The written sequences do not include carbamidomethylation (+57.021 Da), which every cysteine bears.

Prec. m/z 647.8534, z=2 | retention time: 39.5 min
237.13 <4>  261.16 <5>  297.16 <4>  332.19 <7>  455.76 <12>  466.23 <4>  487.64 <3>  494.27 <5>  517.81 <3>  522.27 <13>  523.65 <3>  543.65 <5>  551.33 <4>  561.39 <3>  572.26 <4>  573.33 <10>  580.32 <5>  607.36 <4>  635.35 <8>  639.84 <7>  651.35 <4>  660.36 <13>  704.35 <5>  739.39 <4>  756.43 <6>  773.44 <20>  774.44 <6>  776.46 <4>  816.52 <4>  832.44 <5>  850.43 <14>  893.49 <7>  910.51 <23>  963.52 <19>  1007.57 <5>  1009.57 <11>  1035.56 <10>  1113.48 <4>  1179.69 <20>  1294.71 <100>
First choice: DGLVHISQIANK (confidence 99%)
Modifications: none
Monoisotopic mass: 1293.7041 Da
Precursor error: -9.1 ppm
Share of listed intensity explained: 74%
Bonds covered: 9 of 11
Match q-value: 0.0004
Matched peaks: 261.16 y(2) | 332.19 y(3) | 455.76 y(8)^2+ | 522.27 b(5) | 573.33 y(5) | 635.35 b(6) | 660.36 y(6) | 756.43 y(7)-17 | 773.44 y(7) | 832.44 b(8)-18 | 850.43 b(8) | 893.49 y(8)-17 | 910.51 y(8) | 963.52 b(9) | 1009.57 y(9) | 1179.69 y(11) | 1294.71 prec

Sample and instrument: The protease used was trypsin. The experiment used timsTOF Pro as its mass spectrometer.